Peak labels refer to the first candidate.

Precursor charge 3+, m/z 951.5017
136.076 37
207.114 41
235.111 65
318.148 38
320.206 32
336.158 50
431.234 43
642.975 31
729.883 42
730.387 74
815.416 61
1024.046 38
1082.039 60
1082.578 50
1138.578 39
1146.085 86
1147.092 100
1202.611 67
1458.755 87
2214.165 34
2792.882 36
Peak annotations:
y12 1458.76
y12 2+ 729.88
y17 2+ 1024.05
y19 2+ +ED 1146.09
y20 2+ +I 1202.61
b2 +YA 235.11
b3 +T 336.16
b3-H2O 318.15
b4-H2O 431.23
a2 207.11
immonium Y 136.08
y12 2+ isotope 730.39
Peptide call: YATLIEDFLNTLPWQKNVLAESMR
Posterior probability: 90%
Could also be: nothing close
Mods: none
Molecular formula: C130H202N32O38S
Intensity explained: 60%
Backbone bonds with an ion: 6 of 23
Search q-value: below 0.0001
From protein: Farnesyl diphosphate synthase (DEACI_2516, A0A8S0XC72)
Position in protein: 13-36
Organism: Acididesulfobacillus acetoxydans
Neutral mass: 2851.483 Da
Stretches of unproven order: Y1-A2, E6-D7, F8-L12, P13-R24

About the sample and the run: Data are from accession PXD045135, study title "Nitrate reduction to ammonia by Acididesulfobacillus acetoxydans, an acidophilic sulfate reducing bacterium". Sample source (organism): Acididesulfobacillus acetoxydans. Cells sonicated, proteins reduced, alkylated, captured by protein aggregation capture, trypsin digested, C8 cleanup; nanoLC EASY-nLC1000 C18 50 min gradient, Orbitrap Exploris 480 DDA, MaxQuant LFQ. Digestion of the proteins employed trypsin. Data were collected with HCD fragmentation on Orbitrap Exploris 480.